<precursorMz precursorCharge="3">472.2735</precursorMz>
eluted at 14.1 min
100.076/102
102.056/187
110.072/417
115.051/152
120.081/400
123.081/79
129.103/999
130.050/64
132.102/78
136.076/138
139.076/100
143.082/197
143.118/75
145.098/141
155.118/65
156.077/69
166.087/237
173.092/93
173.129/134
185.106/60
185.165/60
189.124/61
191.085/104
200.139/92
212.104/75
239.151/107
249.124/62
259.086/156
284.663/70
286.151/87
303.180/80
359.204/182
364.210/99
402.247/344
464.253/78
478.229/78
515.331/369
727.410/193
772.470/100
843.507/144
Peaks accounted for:
303.180: y2 +RQ
402.247: y3 +V
515.331: y4 +I
772.470: y7 +GSI
843.507: y8 +A
115.051: b2 +GG
130.050: y1-NH3
286.151: y2-NH3
102.056: E immonium
ID: GGETVKAGSIIVRQ, 0.90
Calculated monoisotopic mass: 1413.7940 Da
Precursor error: +3.3 ppm
Share of listed intensity explained: 24%
Backbone bonds with an ion: 6 of 13
Protein: Large ribosomal subunit protein bL27 (rpmA, A0A0K2G8Y6)
Location: 27-40
Precursor neutral mass: 1413.799 Da
Termini: one end was not made by the enzyme

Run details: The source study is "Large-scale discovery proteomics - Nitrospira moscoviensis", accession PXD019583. In terms of species, the sample is from Nitrospira moscoviensis. Recorded for this sample: strain: M-1; genome: NZ_CP011801.1; material: cells; medium: NOB mineral salts medium with nitrite; setting: membrane bioreactor, steady state; extract: membrane protein fraction (DDM solubilised). The proteins were cleaved with chymotrypsin. Spectra from Q Exactive.